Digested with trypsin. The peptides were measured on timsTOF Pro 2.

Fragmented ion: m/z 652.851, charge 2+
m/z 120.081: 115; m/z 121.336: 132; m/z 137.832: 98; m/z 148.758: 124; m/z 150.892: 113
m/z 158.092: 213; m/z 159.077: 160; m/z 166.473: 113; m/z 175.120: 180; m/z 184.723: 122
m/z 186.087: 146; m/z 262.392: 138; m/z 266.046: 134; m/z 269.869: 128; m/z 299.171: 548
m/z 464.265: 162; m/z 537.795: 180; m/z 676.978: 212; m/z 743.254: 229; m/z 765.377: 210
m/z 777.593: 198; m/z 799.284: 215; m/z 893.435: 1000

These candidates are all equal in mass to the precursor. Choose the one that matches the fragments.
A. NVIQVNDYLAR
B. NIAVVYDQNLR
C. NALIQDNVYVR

C, i.e. NALIQDNVYVR.

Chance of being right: 99%
Fragment ions:
158.092	a2
175.120	y1
186.087	b2
299.171	b3
765.377	y6
893.435	y7